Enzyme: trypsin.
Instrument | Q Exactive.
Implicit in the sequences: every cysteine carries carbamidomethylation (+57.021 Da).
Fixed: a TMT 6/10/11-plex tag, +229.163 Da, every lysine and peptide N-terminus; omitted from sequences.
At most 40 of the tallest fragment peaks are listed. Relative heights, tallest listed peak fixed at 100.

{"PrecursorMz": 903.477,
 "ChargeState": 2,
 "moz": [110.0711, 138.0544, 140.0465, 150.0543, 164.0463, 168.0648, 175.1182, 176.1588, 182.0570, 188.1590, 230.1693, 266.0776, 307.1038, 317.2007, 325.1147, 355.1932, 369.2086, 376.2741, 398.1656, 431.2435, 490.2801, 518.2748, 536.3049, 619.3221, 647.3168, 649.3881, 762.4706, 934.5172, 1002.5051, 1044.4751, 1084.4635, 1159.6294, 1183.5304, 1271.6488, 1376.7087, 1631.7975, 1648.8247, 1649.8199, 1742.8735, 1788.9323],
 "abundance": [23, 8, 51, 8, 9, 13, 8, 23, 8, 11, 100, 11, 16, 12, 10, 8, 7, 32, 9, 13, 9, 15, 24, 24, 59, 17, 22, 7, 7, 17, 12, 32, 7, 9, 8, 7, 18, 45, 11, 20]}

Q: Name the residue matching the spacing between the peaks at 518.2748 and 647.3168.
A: The match is glutamate (E): gap 129.0420, residue mass 129.0426.

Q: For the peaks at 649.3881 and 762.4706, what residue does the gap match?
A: The gap amounts to 113.0825; the matching residue is leucine or isoleucine (L/I) at residue mass 113.0841.

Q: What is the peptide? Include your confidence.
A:
1. SNSEPGAGDILCK (99%)

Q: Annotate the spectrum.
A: 376.27 y1, 536.30 y2, 649.39 y3, 762.47 y4, 934.52 y6, 1159.63 y9, 317.20 b1, 431.24 b2, 518.27 b3, 647.32 b4, 1044.48 b9, 1271.65 y10-NH3, 490.28 a3, 619.32 a4, 398.17 internal-PGAGD, 230.17 cleaved tag

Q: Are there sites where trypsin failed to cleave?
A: No missed cleavages.